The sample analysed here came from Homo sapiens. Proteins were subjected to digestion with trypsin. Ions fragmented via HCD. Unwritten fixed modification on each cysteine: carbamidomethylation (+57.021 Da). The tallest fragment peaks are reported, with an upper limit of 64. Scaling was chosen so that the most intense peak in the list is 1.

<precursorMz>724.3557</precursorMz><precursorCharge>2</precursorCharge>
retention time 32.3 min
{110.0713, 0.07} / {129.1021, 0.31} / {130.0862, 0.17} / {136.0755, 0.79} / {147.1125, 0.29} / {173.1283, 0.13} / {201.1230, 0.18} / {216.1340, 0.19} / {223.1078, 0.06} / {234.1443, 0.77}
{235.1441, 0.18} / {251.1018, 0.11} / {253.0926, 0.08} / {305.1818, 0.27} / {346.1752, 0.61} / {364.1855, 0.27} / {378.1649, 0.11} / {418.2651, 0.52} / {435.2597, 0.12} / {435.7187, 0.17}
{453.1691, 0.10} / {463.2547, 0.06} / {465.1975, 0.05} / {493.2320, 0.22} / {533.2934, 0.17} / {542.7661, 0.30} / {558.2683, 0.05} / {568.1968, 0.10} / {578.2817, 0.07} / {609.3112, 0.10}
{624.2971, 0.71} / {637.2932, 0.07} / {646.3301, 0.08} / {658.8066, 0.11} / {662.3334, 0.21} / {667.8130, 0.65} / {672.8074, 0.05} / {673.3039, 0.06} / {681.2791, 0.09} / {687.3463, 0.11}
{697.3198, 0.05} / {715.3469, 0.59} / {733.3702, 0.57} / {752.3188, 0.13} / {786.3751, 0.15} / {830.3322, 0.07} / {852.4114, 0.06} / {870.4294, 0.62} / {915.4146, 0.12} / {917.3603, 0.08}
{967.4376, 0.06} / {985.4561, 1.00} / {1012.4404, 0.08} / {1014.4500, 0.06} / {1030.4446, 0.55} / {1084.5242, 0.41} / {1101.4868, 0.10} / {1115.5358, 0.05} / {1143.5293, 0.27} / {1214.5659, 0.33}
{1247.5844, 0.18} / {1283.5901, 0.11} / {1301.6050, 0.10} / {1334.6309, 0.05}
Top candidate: LSYVN(deam)HAEDLASK (prob. 99%)
Mods: deamidation on N5 | Formula: C63H98N16O23 | Monoisotopic mass: 1446.6991 Da | Precursor error: -1.5 ppm | Intensity explained: 86% | Backbone bonds with an ion: 12 of 12 | Protein match: Cyclin-dependent kinase 14 (CDK14, O94921) | Protein positions: 386-398 | Taxon: Homo sapiens | Measured neutral mass: 1446.697 Da | Order not shown by the fragments: none
Identified fragments: 985.4561 [y9] | 136.0755 [Imm-Y] | 234.1443 [y2] | 624.2971 [y11^2] | 667.8130 [y12^2] | 870.4294 [y8] | 346.1752 [b3-H2O] | 733.3702 [y7] | 1030.4446 [b9] | 418.2651 [y4] | 1084.5242 [y10] | 1214.5659 [b11] | 129.1021 [y1-H2O] | 542.7661 [y10^2] | 147.1125 [y1] | 305.1818 [y3] | 1143.5293 [b10] | 364.1855 [b3] | 493.2320 [y9^2] | 662.3334 [y6] | 216.1340 [y2-H2O] | 1247.5844 [y11] | 201.1230 [b2] | 533.2934 [y5] | 435.7187 [y8^2] | 130.0862 [y1-NH3] | 786.3751 [b7] | 173.1283 [a2] | 435.2597 [a4] | 915.4146 [b8] | 251.1018 [int. SY] | 378.1649 [int. YVN(deam)] | 1283.5901 [b12-H2O] | 658.8066 [y12-H2O^2] | 1301.6050 [b12] | 453.1691 [int. N(deam)HAE] | 1012.4404 [b9-H2O] | 253.0926 [int. N(deam)H] | 578.2817 [b5] | 110.0713 [Imm-H] | 852.4114 [y8-H2O] | 223.1078 [int. SY-CO] | 967.4376 [y9-H2O] | 463.2547 [b4] | 1334.6309 [y12] | 465.1975 [int. SYVN(deam)] | 1115.5358 [a10]